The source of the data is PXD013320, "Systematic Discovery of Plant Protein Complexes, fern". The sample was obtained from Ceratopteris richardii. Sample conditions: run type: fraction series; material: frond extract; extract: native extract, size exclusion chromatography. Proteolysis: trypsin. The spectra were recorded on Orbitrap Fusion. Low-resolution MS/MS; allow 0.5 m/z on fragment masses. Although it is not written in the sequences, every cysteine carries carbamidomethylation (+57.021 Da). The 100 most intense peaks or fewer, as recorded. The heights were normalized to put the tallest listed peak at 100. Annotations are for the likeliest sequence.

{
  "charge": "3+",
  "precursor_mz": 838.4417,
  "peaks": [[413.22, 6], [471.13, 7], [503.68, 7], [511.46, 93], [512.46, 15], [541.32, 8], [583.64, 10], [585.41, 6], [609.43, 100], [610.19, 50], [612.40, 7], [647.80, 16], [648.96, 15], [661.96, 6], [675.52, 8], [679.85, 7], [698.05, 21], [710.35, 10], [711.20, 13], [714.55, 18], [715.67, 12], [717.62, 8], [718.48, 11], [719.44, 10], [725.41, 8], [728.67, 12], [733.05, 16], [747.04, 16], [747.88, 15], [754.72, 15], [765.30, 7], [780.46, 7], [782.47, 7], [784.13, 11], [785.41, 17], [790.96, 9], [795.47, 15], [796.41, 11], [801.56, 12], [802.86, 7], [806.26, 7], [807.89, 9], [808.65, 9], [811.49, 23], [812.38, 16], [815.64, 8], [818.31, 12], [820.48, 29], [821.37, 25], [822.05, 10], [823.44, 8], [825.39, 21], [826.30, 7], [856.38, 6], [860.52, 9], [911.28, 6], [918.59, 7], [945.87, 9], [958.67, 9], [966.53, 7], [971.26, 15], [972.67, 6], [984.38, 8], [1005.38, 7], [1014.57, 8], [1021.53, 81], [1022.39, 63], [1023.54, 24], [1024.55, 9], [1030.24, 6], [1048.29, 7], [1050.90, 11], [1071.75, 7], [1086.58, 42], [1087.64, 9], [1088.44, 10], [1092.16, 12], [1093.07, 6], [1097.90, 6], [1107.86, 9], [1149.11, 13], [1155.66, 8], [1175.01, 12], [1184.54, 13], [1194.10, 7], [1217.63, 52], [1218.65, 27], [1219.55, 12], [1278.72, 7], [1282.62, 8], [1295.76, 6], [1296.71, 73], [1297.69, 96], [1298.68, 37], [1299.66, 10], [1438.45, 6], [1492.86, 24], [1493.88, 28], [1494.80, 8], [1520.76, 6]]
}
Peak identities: 609.43 (y11++), 511.46 (y9++), 1021.53 (y9), 1296.71 (b13), 1022.39 (y9 isotope), 1217.63 (y11), 1086.58 (b11), 1493.88 (b15 isotope), 1218.65 (y11 isotope), 1492.86 (b15), 811.49 (y7), 714.55 (y13++), 747.04 (b15++), 795.47 (b16++), 1050.90 (y20++), 710.35 (y6), 1087.64 (b11 isotope), 1107.86 (y21++), 1278.72 (b13-H2O), 612.40 (a7), 972.67 (b20-H2O++), 856.38 (b9), 413.22 (b4)
What it could be:
* VISLGIGDTTEPIPVPITSAM[Oxidation]EEK | 0.90
Modified residues: oxidation on M21
Theoretical neutral mass: 2512.2982 Da
Explained intensity: 43%
Cleavages seen: 9 of 23
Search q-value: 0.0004
Source protein: Aminotransferase class I/classII large domain-containing protein (KP509_13G050800, A0A8T2TFE8)
Residues: 140-163
Protein's organism: Ceratopteris richardii